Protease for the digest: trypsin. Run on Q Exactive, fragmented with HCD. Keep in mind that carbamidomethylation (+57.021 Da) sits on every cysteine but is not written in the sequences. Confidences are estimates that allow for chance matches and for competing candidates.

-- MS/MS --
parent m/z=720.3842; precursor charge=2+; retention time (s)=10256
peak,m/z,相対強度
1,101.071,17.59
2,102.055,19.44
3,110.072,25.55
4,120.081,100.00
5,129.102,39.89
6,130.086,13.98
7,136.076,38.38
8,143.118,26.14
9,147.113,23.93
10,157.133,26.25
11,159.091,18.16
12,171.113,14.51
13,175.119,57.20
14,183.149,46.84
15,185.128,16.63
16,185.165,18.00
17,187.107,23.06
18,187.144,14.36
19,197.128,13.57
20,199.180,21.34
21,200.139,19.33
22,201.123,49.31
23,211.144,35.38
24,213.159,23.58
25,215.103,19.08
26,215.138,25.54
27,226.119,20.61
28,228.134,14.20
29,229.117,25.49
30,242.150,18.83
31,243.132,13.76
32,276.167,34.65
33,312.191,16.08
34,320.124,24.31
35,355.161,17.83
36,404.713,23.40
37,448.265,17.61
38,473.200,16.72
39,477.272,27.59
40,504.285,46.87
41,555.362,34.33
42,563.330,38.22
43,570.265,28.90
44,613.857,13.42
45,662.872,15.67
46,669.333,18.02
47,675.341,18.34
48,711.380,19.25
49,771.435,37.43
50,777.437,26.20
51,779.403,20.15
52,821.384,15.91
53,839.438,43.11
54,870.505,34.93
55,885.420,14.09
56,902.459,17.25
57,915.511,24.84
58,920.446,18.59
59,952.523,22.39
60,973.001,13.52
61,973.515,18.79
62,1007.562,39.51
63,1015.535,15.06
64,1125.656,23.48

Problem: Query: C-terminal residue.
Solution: Arginine, R.

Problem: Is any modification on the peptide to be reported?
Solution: Yes. To report: deamidation on N1.

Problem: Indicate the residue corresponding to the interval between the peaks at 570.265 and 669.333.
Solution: The match is valine (V): gap 99.068, residue mass 99.068.

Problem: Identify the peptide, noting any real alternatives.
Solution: N[Deamidated]GFIHVTDLGPLR
Match probability: 0.99

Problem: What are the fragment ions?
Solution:
| m/z | ion |
|---|---|
| 110.072 | imm. H |
| 120.081 | imm. F |
| 175.119 | y1 |
| 320.124 | b3 |
| 504.285 | y9^2 |
| 555.362 | y5 |
| 570.265 | b5 |
| 662.872 | y12^2 |
| 669.333 | b6 |
| 711.380 | parent-H2O^2 |
| 771.435 | y7 |
| 870.505 | y8 |
| 1007.562 | y9 |

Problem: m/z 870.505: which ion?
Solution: What appears at m/z 870.505 is y8, namely the last 8 residues (VTDLGPLR), charge 1+.

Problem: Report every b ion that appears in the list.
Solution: b3, b5 and b6.

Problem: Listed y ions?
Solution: y1, y5, y7, y8, y9 and y12.

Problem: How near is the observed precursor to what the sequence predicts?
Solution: m/z calculated: 720.3857. Resulting error: -2.1 ppm.